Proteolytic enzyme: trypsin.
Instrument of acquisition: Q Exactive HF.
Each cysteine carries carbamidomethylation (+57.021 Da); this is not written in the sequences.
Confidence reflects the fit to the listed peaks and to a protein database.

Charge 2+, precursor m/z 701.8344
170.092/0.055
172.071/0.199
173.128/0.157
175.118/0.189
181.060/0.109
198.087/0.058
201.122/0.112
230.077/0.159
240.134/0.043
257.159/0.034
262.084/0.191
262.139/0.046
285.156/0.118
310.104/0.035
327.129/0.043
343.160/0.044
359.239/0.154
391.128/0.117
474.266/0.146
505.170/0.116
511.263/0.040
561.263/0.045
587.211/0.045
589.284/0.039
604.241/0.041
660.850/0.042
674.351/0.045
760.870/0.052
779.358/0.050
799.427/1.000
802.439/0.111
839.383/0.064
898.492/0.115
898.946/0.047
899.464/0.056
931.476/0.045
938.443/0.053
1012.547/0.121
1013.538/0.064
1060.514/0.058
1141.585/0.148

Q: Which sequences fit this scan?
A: NM(ox)ENVPIDDAIR
Probability correct: 99%

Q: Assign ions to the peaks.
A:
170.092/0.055 none
172.071/0.199 none
173.128/0.157 none
175.118/0.189 y1
181.060/0.109 none
198.087/0.058 b2-64
201.122/0.112 none
230.077/0.159 none
240.134/0.043 none
257.159/0.034 none
262.084/0.191 b2
262.139/0.046 none
285.156/0.118 none
310.104/0.035 none
327.129/0.043 b3-64
343.160/0.044 internal ENV
359.239/0.154 y3
391.128/0.117 b3
474.266/0.146 y4
505.170/0.116 b4
511.263/0.040 none
561.263/0.045 none
587.211/0.045 b5-17
589.284/0.039 y5
604.241/0.041 b5
660.850/0.042 none
674.351/0.045 none
760.870/0.052 none
779.358/0.050 none
799.427/1.000 y7
802.439/0.111 none
839.383/0.064 none
898.492/0.115 y8
898.946/0.047 none
899.464/0.056 none
931.476/0.045 none
938.443/0.053 none
1012.547/0.121 y9
1013.538/0.064 none
1060.514/0.058 none
1141.585/0.148 y10

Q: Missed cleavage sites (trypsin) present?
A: None were missed.

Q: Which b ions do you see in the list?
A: b2, b3, b4 and b5.

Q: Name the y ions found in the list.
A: y1, y3, y4, y5, y7, y8, y9 and y10.